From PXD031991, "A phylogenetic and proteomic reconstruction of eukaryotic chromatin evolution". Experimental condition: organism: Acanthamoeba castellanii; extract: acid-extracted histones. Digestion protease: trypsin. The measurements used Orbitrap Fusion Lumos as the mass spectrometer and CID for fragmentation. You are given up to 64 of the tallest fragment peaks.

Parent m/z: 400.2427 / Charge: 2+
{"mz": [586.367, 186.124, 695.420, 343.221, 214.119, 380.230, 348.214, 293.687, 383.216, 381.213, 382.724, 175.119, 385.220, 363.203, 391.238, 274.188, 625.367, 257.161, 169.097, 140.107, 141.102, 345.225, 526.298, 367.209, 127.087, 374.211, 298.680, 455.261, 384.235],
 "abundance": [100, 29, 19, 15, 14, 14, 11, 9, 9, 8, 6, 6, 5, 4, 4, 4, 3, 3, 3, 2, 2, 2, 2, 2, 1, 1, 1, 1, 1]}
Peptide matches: {"NVK[+56.0262]GAVR": "90%"}
Formula: C34H62N12O10; Cleavages seen: 5 of 6; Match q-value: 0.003; Source protein: Small ribosomal subunit protein eS28 (rps28e, A0A060HNZ5); Order not fixed by the main ion series: K3-G4
Ion assignments:
y1 175.119
a2 186.124
b2 214.119
y2-NH3 257.161
y2 274.188
y5++ 293.687
y6++ 343.221
y3 345.225
b3-H2O 380.230
b3-NH3 381.213
y4-H2O 384.235
y4-NH3 385.220
precursor-H2O++ 391.238
b4 455.261
b5 526.298
y5 586.367
b6 625.367